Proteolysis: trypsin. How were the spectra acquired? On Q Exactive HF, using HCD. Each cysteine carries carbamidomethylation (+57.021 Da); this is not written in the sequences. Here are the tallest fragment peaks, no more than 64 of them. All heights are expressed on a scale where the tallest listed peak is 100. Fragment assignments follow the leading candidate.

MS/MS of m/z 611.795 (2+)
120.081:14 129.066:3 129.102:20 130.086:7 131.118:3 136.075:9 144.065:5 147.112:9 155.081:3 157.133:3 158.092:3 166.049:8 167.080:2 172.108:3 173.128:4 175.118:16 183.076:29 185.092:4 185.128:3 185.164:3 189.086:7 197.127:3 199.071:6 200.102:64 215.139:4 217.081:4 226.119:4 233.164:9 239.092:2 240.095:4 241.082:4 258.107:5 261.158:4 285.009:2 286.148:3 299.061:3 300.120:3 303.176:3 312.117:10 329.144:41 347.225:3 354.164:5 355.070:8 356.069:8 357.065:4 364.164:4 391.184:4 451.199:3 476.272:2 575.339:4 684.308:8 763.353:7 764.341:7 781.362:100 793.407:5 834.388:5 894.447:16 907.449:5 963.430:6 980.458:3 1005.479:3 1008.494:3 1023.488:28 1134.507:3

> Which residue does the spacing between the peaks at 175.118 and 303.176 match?
Observed difference: 128.058. Matching residue: glutamine (Q). Residue mass: 128.059.

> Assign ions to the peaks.
- y6+, 781.362
- b2+, 200.102
- b3+, 329.144
- b2-NH3+, 183.076
- y8+, 1023.488
- y7+, 894.447
- y1+, 175.118
- b3-NH3+, 312.117
- immonium Y, 136.075
- y5+, 684.308
- y6-NH3+, 764.341
- y6-H2O+, 763.353
- internal-QE, 258.107
- y6++, 391.184
- internal-QE-H2O, 240.095
- internal-PS, 185.092
- y2-NH3+, 286.148
- a2+, 172.108
- y8-H2O+, 1005.479
- y2+, 303.176
- y1-NH3+, 158.092
- internal-PS-H2O, 167.080

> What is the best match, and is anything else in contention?
- AQELPSMYQR [very high]

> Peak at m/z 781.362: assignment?
That peak, m/z 781.362, is y6+: the last 6 residues (PSMYQR), charge 1+.

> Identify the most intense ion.
The ion y6+ gives the peak at m/z 781.362; it corresponds to the last 6 residues (PSMYQR), charge 1+.

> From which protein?
Prohibitin-2 (Phb2, O35129), residues 114 to 123.